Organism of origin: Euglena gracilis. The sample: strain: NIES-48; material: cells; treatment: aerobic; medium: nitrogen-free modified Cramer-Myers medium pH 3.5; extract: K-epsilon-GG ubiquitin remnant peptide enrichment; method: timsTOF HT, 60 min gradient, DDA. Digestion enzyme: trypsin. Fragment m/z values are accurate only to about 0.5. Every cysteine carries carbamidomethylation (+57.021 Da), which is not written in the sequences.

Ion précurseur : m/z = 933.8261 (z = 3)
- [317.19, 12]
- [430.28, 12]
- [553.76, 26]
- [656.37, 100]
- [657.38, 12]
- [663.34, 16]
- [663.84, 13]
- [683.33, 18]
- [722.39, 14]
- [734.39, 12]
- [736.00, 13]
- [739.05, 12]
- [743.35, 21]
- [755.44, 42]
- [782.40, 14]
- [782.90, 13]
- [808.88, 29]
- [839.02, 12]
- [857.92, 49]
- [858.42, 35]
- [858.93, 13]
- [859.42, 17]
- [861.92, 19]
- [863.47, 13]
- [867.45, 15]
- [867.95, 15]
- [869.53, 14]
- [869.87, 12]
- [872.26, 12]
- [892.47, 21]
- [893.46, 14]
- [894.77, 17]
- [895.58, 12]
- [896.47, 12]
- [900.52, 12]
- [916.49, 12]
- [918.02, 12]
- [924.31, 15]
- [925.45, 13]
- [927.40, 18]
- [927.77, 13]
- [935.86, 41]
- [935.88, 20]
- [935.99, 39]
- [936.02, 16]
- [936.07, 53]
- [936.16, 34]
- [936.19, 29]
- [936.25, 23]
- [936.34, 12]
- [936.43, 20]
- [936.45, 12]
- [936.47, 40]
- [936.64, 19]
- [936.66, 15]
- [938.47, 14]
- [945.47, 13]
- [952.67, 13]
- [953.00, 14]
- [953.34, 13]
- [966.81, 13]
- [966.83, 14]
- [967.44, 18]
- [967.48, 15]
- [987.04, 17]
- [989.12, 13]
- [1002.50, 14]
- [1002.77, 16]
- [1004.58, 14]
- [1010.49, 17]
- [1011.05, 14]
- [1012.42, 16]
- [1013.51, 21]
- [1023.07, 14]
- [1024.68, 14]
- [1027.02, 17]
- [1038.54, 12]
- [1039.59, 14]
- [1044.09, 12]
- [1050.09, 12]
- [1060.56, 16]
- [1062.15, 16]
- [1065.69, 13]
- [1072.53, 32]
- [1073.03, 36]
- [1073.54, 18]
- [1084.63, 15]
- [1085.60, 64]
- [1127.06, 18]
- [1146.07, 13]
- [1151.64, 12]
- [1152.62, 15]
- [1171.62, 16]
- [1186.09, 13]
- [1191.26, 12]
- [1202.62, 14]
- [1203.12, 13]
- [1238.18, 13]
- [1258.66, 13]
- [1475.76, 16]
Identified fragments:
y6 656.37
y10 1085.60
b15(2+) 857.92
y7 755.44
b19(2+) 1073.03
b6 683.33
y13 1475.76
b7-18 722.39
b18(2+) 1023.07
y17(2+) 952.67
y6+i 657.38
y3 317.19
b8 896.47
y4 430.28
Leading candidate: VAEVFHGRLAMLCMVGCIVPELLGK
P(correct): 99%
PTMs: only the fixed ones; Formula: C124H207N33O32S4; Monoisotopic mass: 2798.4468 Da; Precursor error: +3.5 ppm; Explained intensity: 22%; Cleavages seen: 8 of 24; Neutral mass: 2798.456 Da; Residues whose order the peaks leave open: V1-H6, G7-R8, L9-L12, C13-V15, G16-I18, P20-E21, L23-K25